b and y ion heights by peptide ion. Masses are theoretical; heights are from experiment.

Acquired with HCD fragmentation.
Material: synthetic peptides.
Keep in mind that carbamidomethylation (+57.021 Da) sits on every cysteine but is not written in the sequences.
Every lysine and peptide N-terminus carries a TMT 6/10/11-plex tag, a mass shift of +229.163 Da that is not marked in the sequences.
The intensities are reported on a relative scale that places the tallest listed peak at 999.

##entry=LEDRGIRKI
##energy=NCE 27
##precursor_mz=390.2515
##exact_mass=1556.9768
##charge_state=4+
mz  I(rel)  label
132.102  10  y1
323.234  20  y3++
324.561  270  y6+++
343.254  80  b1
357.215  40  b7+++
362.903  999  y7+++
372.216  30  b4++
400.727  20  b5++
405.917  10  y8+++
408.287  140  y5++
457.269  30  b6++
472.297  300  b2
489.360  20  y2
587.324  50  b3

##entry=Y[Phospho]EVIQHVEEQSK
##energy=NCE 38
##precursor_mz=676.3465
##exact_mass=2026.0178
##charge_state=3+
mz  I(rel)  label
376.276  629  y1
463.308  450  y2
473.200  50  b1
540.260  629  b6++
543.293  150  y7++
589.794  140  b7++
591.366  340  y3
602.242  240  b2
654.315  160  b8++
701.311  629  b3
718.837  70  b9++
720.409  440  y4
814.395  599  b4
849.452  959  y5
942.453  999  b5
948.520  470  y6
1085.579  70  y7

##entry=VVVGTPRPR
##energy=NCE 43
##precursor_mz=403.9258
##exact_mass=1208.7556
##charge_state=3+
mz  I(rel)  label
175.119  549  y1
263.166  110  y4++
272.172  370  y2
313.690  10  y5++
329.239  969  b1
342.201  20  y6++
391.735  70  y7++
428.307  999  b2
441.269  90  y8++
518.329  10  b8++
525.326  80  y4
527.375  200  b3
584.397  210  b4
626.373  60  y5
683.395  100  y6
685.445  10  b5
782.463  60  y7
881.532  30  y8

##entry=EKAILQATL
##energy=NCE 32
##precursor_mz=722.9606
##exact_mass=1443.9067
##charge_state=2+
mz  I(rel)  label
132.102  20  y1
233.150  90  y2
304.187  20  y3
432.245  30  y4
450.800  250  b4++
507.342  360  b5++
571.371  999  b6++
606.889  899  b7++
657.413  490  b8++
658.413  10  y6
716.471  30  b2
787.508  50  b3
900.592  110  b4
1013.676  110  b5
1141.734  80  b6
1212.772  40  b7

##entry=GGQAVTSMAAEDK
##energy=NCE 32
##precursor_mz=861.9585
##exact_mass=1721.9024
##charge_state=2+
mz  I(rel)  label
376.276  999  y1
472.272  222  b3
491.303  222  y2
543.309  444  b4
620.345  111  y3
642.377  444  b5
691.382  222  y4
743.425  222  b6
762.419  222  y5
830.457  444  b7
893.460  111  y6
961.497  222  b8
980.492  222  y7
1032.535  222  b9
1081.540  333  y8
1103.572  111  b10
1180.608  111  y9
1232.614  222  b11
1251.645  111  y10
1347.641  444  b12

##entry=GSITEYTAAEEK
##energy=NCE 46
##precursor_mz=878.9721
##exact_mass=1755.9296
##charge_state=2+
mz  I(rel)  label
287.192  380  b1
374.224  999  b2
376.276  310  y1
487.308  410  b3
505.318  140  y2
588.355  350  b4
634.361  60  y3
705.398  110  y4
717.398  519  b5
776.435  60  y5
877.483  30  y6
880.461  170  b6
981.509  90  b7
1040.546  30  y7
1052.546  30  b8